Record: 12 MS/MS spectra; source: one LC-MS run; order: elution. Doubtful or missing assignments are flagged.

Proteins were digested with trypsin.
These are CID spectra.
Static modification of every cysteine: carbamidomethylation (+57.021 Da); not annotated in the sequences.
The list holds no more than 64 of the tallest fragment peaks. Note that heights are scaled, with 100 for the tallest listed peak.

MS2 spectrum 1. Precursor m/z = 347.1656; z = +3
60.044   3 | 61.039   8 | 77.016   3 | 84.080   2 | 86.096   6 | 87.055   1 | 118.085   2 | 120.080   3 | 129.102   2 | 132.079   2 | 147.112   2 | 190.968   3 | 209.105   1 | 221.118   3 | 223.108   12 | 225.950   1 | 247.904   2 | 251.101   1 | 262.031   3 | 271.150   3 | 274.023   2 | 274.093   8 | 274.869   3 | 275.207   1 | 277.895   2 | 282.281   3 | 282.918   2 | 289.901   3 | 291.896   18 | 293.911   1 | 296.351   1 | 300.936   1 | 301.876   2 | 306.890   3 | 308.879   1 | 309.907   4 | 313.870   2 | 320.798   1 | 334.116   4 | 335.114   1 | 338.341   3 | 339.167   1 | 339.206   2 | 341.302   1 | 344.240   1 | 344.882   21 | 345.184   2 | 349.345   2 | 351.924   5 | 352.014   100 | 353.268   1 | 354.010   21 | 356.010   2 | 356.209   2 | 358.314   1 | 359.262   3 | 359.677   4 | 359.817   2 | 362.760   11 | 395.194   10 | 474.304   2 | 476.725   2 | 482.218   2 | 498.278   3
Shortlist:
* SYAHVFCR (highly likely, 90%)
Fragment ions:
a1: 60.044
immonium F: 120.080
a2: 223.108
b2: 251.101
y5²⁺: 359.677
y6²⁺: 395.194
y7²⁺: 476.725
y3: 482.218

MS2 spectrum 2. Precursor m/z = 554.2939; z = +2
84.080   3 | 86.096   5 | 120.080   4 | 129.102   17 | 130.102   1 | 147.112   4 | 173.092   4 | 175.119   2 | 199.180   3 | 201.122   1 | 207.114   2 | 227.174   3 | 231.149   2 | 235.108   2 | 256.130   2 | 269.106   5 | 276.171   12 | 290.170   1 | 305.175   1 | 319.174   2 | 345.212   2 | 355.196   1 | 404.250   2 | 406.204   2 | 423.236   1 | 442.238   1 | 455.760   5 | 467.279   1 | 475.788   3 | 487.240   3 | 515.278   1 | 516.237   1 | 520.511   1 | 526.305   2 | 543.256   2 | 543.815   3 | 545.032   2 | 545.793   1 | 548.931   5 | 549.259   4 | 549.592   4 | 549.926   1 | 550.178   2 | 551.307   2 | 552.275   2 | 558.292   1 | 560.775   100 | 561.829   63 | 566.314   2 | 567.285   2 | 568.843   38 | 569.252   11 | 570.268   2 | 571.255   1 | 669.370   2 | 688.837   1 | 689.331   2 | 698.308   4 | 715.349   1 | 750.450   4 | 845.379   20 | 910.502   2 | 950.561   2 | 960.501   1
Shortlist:
* FSNNLQGSLK (highly likely, 90%)
Fragment ions:
immonium K-NH3: 84.080
immonium L/I: 86.096
immonium F: 120.080
y1-H2O: 129.102
y1: 147.112
a2: 207.114
b2: 235.108
y4: 404.250
y5-NH3: 515.278
y9: 960.501

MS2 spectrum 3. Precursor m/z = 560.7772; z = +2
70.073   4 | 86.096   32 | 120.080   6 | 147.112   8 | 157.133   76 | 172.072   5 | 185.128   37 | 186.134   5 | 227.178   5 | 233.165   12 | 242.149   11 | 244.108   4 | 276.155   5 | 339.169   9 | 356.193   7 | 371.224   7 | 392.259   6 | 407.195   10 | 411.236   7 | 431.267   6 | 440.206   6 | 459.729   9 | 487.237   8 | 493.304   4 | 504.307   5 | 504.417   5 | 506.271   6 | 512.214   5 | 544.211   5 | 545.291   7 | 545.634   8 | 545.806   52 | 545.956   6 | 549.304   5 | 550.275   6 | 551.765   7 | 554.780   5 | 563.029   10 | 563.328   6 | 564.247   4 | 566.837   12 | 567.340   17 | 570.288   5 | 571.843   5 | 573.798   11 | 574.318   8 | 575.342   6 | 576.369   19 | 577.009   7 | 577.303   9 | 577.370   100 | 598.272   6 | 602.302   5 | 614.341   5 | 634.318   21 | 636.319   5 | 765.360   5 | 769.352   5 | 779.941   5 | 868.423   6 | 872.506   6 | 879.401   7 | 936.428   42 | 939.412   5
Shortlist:
* AIGNMGAVMEK (almost certain, 99%)
Fragment ions:
immonium L/I: 86.096
y1: 147.112
a2: 157.133
int(GN): 172.072
b2: 185.128
b3: 242.149
y2: 276.155
b4-NH3: 339.169
b4: 356.193
y3: 407.195
y8²⁺: 440.206
b5: 487.237
y4: 506.271
prec-H2O²⁺: 551.765
y5: 577.303
b7-NH3: 598.272
y6: 634.318
y7: 765.360
y8: 879.401
y9: 936.428

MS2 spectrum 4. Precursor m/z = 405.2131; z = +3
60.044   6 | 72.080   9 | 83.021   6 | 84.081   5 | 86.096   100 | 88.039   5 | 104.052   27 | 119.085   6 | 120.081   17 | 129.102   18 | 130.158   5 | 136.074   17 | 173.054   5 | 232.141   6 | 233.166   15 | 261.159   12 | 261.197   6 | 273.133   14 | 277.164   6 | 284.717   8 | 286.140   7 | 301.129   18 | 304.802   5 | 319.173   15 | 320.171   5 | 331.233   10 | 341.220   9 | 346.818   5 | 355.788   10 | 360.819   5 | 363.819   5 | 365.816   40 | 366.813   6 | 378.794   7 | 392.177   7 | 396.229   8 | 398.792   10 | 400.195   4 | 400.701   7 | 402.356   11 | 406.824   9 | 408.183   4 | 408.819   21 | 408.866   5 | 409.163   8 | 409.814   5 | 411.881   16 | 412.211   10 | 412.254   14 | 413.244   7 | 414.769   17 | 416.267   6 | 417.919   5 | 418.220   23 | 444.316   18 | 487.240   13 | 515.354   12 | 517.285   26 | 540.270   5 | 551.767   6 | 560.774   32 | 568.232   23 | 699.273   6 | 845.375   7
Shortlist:
* SHVEDMALALK (highly likely, 90%)
Fragment ions:
a1: 60.044
immonium V: 72.080
immonium K-NH3: 84.081
immonium L/I: 86.096
immonium D: 88.039
immonium M: 104.052
y1-H2O: 129.102
y3: 331.233
y4: 444.316
y5: 515.354
b5: 568.232
b6: 699.273

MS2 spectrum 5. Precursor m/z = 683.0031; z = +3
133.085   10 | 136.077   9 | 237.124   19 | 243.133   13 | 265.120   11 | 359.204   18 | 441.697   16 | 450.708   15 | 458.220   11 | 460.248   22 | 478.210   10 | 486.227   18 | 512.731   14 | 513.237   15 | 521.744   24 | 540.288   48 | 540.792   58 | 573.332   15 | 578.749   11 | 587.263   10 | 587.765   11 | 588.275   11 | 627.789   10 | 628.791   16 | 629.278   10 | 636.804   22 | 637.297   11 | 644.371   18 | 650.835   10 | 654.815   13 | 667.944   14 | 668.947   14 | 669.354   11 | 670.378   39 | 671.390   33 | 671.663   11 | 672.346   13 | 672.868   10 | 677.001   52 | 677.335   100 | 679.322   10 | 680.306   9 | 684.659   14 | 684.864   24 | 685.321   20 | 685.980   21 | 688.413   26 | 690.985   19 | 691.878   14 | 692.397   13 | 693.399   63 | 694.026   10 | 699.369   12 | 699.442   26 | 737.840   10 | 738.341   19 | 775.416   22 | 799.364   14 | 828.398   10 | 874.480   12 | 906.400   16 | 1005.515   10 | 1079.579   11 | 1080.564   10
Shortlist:
* QQHGPSHQAAMVMALTSPR (almost certain, 99%)
Fragment ions:
y3: 359.204
b8-H2O²⁺: 441.697
b8²⁺: 450.708
y4: 460.248
b9²⁺: 486.227
b10-H2O²⁺: 512.731
b10-NH3²⁺: 513.237
b10²⁺: 521.744
y5: 573.332
b11-NH3²⁺: 578.749
b11²⁺: 587.263
b11²⁺ isotope: 587.765
b12-H2O²⁺: 627.789
b12²⁺: 636.804
y6: 644.371
prec-H2O³⁺: 677.001
prec-NH3³⁺: 677.335
b14²⁺: 737.840
y7: 775.416
y8: 874.480
y9: 1005.515

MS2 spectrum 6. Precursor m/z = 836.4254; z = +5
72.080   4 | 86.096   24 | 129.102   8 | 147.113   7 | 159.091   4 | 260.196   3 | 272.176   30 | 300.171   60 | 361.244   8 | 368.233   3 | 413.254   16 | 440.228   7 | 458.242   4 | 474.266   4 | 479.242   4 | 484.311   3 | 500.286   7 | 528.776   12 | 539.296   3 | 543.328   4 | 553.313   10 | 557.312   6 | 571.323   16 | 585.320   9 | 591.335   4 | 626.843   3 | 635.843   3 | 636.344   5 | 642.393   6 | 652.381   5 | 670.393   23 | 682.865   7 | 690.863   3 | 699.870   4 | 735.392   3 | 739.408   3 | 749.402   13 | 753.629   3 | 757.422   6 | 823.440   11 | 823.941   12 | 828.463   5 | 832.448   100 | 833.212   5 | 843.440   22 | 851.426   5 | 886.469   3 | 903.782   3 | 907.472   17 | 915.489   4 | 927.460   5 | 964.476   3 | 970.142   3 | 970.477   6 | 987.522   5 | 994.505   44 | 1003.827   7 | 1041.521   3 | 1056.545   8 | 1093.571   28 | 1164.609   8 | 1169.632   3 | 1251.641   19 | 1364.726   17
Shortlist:
* IKYTHNEAVITQAEVEEVHQFTPFHEITGGNAIVEAR (highly likely, 90%)
Fragment ions:
immonium V: 72.080
immonium L/I: 86.096
y4: 474.266
b8²⁺: 479.242
b9²⁺: 528.776
b10²⁺: 585.320
b11-H2O²⁺: 626.843
b11²⁺: 635.843
b12-H2O²⁺: 690.863
b12²⁺: 699.870
b13²⁺: 735.392
y9: 886.469
y24³⁺: 903.782
y25³⁺: 927.460
y26³⁺: 970.142
y26³⁺ isotope: 970.477
y10: 987.522
y27³⁺: 1003.827
y28³⁺: 1041.521
b9: 1056.545
b10: 1169.632

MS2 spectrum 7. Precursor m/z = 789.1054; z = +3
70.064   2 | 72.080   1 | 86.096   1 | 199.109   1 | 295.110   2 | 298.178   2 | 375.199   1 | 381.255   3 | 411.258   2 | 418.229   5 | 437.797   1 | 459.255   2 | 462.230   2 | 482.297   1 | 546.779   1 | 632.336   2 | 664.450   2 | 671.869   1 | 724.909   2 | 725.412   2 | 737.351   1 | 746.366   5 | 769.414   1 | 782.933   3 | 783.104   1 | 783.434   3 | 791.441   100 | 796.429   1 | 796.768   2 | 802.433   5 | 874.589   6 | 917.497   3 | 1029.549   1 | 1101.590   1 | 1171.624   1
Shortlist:
* AIRLPLPLPSSSDTPTSTLPSSK (about even, 60%)
Fragment ions:
immonium P: 70.064
immonium L/I: 86.096
int(LPS): 298.178
b7²⁺: 381.255
y4: 418.229
b8²⁺: 437.797
y9²⁺: 459.255
b6: 664.450
b14²⁺: 724.909
b14²⁺ isotope: 725.412
y15-H2O²⁺: 737.351
y15²⁺: 746.366
prec-H2O³⁺: 783.104
prec-NH3³⁺: 783.434
y8-H2O: 802.433
b8: 874.589
y9: 917.497
b22-NH3²⁺: 1101.590

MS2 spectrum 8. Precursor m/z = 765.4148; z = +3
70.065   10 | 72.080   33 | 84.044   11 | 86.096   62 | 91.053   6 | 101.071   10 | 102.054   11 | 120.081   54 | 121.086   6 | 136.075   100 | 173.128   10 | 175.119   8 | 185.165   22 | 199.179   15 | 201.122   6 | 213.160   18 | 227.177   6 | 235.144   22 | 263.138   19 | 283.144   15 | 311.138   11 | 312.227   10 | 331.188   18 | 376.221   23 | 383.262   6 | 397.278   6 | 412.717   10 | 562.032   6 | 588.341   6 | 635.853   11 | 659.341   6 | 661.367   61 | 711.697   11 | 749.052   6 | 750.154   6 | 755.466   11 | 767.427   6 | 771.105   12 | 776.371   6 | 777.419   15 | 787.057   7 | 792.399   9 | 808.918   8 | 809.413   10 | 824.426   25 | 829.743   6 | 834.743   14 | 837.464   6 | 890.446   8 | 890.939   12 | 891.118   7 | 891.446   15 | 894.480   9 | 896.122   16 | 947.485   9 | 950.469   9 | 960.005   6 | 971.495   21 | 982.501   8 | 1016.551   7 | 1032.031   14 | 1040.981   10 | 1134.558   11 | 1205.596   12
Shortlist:
* VYLMNSPNTVFPSDIITKVR (highly likely, 90%)
Fragment ions:
immonium P: 70.065
immonium V: 72.080
immonium L/I: 86.096
immonium F: 120.081
immonium F isotope: 121.086
immonium Y: 136.075
y1: 175.119
a2: 235.144
b2: 263.138
b3: 376.221
y10²⁺: 588.341
y15²⁺: 837.464
y16²⁺: 894.480
y17²⁺: 960.005
y18²⁺: 1016.551

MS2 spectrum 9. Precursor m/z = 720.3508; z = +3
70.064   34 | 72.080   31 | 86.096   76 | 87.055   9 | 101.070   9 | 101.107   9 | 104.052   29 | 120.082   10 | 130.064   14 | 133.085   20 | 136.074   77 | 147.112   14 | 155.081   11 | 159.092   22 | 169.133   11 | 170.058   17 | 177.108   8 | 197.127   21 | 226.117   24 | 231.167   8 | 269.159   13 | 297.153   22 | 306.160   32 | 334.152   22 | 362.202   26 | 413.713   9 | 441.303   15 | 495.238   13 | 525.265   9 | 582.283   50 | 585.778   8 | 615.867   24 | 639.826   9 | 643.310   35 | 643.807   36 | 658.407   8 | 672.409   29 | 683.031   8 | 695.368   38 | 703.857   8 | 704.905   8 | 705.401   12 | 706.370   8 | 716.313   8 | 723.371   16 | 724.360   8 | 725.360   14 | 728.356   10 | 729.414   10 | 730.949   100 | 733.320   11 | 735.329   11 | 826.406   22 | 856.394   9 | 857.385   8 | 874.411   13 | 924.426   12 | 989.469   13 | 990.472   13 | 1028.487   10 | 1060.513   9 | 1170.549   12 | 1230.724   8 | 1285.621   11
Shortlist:
* WFYTYLPGAAYMLGYSQK (almost certain, 99%)
Fragment ions:
immonium P: 70.064
immonium L/I: 86.096
immonium Q: 101.070
immonium K: 101.107
immonium M: 104.052
immonium F: 120.082
immonium Y: 136.074
y1: 147.112
int(PG): 155.081
immonium W: 159.092
int(PGA): 226.117
int(PGAA): 297.153
a2: 306.160
b2: 334.152
y3: 362.202
y7²⁺: 413.713
y8²⁺: 495.238
y4: 525.265
y5: 582.283
y11-H2O²⁺: 585.778
y12²⁺: 643.310
y12²⁺ isotope: 643.807
y6: 695.368
y7: 826.406
b6-H2O: 856.394
b6: 874.411
y8: 989.469
y8 isotope: 990.472
b8: 1028.487
y9: 1060.513
b10: 1170.549
y12: 1285.621

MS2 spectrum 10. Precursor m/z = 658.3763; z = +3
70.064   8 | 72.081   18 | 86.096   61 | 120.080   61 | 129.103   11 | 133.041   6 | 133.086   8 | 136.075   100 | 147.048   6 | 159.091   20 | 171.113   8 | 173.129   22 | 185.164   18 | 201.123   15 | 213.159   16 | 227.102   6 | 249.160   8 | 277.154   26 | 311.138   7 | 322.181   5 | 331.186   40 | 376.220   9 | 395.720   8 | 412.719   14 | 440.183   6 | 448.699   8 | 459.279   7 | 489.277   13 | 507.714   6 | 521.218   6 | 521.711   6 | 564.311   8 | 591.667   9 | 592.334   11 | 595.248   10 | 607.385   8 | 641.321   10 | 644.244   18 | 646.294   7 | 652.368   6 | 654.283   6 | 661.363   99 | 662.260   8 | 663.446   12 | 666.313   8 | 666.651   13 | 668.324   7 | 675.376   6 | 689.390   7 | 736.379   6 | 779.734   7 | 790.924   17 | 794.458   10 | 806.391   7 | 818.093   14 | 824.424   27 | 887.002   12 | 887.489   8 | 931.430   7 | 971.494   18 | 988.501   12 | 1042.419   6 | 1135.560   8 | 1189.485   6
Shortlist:
* SLWDILKLDVTTVADRK (highly likely, 90%)
Fragment ions:
immonium V: 72.081
immonium L/I: 86.096
y1-H2O: 129.103
immonium W: 159.091
a2: 173.129
b2: 201.123
y7²⁺: 395.720
y4: 489.277
y15³⁺: 591.667
b10²⁺: 592.334
prec-H2O³⁺: 652.368
y6: 689.390
y15²⁺: 887.002

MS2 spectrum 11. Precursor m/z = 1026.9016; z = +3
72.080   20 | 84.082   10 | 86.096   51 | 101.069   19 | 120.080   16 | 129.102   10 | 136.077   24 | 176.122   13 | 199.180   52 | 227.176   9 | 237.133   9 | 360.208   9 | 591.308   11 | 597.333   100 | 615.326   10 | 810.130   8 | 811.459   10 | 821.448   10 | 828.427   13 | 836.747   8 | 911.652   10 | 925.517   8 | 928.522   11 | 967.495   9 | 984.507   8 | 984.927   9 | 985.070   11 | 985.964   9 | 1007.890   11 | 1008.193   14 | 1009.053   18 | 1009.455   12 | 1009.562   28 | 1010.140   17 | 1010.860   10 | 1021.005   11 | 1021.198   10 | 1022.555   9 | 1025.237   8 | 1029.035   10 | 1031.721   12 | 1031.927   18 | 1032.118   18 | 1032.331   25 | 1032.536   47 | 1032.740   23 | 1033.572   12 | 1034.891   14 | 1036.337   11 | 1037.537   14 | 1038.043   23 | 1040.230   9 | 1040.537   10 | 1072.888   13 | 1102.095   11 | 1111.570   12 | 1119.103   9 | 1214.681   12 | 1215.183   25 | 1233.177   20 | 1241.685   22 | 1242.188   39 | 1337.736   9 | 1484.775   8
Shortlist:
* IAWKDPKTVQGYLIQILADQSLPPEVR (about even, 60%)
Fragment ions:
immonium V: 72.080
immonium K-NH3: 84.082
immonium L/I: 86.096
immonium Q: 101.069
immonium Y: 136.077
y5: 597.333
b9-NH3: 1022.555
y9: 1040.537
y10: 1111.570
y22²⁺: 1233.177
b22²⁺: 1241.685
b22²⁺ isotope: 1242.188
y12: 1337.736

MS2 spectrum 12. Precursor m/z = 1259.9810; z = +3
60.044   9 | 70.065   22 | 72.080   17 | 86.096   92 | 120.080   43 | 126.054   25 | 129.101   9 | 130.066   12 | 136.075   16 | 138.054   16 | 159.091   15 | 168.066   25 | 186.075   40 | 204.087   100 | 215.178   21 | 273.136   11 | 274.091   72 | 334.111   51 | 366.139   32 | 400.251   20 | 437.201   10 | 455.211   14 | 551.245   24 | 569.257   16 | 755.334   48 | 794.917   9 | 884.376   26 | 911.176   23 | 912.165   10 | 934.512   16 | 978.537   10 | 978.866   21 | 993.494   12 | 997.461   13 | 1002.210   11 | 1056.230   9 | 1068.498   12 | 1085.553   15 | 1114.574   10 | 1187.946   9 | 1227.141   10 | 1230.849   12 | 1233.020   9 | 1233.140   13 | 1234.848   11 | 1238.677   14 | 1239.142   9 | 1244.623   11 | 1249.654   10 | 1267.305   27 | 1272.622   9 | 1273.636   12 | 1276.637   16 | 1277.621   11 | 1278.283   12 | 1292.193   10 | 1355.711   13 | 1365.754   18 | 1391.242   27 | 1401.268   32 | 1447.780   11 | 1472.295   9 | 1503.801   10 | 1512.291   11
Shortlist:
* [-17.0265]-QELTNWEIAQTVLVALHSSSPTQEVMEEATLIVK (about even, 60%)
Fragment ions:
immonium S: 60.044
immonium P: 70.065
immonium V: 72.080
immonium L/I: 86.096
y1-H2O: 129.101
immonium W: 159.091
b4-H2O: 437.201
b4: 455.211
b5-H2O: 551.245
b5: 569.257
b6: 755.334
b7: 884.376
y18²⁺: 993.494
b8: 997.461
b9: 1068.498
y20²⁺: 1085.553
y25²⁺: 1355.711
y26²⁺: 1391.242
y27²⁺: 1447.780
y28²⁺: 1512.291